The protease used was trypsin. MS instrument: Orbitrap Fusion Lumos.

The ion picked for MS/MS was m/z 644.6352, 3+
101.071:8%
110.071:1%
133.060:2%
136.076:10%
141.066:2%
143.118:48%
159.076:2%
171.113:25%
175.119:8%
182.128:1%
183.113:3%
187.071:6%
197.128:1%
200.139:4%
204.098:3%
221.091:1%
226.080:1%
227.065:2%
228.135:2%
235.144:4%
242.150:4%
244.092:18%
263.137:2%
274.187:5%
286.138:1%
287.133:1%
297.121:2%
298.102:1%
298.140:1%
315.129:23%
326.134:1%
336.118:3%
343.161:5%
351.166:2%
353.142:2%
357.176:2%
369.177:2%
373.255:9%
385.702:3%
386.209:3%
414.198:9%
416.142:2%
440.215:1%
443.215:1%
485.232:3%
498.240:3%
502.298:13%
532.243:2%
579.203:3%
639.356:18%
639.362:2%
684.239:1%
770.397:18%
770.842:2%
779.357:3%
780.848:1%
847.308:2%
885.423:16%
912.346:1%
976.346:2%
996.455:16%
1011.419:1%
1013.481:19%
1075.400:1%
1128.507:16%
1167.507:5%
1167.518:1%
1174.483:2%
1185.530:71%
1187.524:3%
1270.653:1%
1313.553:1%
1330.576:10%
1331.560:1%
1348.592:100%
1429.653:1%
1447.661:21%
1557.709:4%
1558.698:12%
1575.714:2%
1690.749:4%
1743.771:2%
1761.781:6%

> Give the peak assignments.
175.12 y1 +R; 274.19 y2 +V; 373.26 y3 +V; 502.30 y4 +E; 639.36 y5 +H; 770.40 y6 +M; 385.70 y6++; 885.42 y7 +D; 443.22 y7++; 1013.48 y8 +Q; 1128.51 y9 +D; 1185.53 y10 +G; 1348.59 y11 +Y; 1447.66 y12 +V; 1575.71 y13 +Q; 1690.75 y14 +D; 1761.78 y15 +A; 171.11 b2 +AV; 242.15 b3 +A; 357.18 b4 +D; 485.23 b5 +Q; 996.46 y8-NH3; 498.24 y8-H2O++; 1167.52 y10-H2O; 1330.58 y11-H2O; 1331.56 y11-NH3; 1429.65 y12-H2O; 1557.71 y13-H2O; 1558.70 y13-NH3; 779.36 y13-H2O++; 1743.77 y15-H2O; 143.12 a2; 159.08 int AD-CO; 187.07 int AD; 200.14 int QV-CO; 221.09 int YG; 228.14 int QV; 235.14 int VY-CO; 244.09 int DQ; 263.14 int VY; 286.14 int VAD; 315.13 int ADQ; 336.12 int YGD; 343.16 int DQV; 414.20 int VADQ; 416.14 int GDQD; 101.07 Imm-Q; 110.07 Imm-H; 136.08 Imm-Y

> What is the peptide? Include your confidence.
AVADQVYGDQDMHEVVR, probability 99%

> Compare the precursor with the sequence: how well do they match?
The mass error is -0.3 ppm, as the calculated m/z is 644.6354.